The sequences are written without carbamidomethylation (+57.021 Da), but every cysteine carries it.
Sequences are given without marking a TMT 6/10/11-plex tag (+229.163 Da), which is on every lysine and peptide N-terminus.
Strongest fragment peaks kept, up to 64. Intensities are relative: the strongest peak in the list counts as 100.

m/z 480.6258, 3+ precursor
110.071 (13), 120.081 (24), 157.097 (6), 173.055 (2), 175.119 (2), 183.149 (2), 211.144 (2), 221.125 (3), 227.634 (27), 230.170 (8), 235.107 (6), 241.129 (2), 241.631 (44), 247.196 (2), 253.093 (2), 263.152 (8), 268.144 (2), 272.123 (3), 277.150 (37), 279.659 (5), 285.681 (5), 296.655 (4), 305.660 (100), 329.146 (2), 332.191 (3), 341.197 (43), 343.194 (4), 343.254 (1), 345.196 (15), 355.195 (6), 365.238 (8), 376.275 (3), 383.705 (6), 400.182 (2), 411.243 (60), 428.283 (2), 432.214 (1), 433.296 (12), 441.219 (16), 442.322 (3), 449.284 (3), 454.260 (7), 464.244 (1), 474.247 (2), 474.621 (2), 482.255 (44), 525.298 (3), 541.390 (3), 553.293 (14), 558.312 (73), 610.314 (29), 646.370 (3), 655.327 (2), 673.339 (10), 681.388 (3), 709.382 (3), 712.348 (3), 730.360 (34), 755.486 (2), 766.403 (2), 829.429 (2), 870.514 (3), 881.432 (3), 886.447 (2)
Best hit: LVVVDDHGK
Probability: 90%
Mods: only the fixed ones
Formula: C59[13C]8H112N14[15N]2O18
Precursor mass error: +0.4 ppm
Share of listed intensity explained: 8%
Order taken from the database: V4-D5
Peak identities: 110.071 [imm H], 230.170 [intact tag], 285.681 [y3++], 343.194 [y4++], 343.254 [b1+], 376.275 [y1+], 433.296 [y2+], 442.322 [b2+], 474.621 [p-H2O+++], 541.390 [b3+], 755.486 [b5+], 870.514 [b6+]

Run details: This one is from Oceanidesulfovibrio marinus. Sample conditions: run type: fraction series; strain: CS1; material: cells. The proteins had been digested by trypsin. Fragmentation: HCD; instrument: Q Exactive Plus.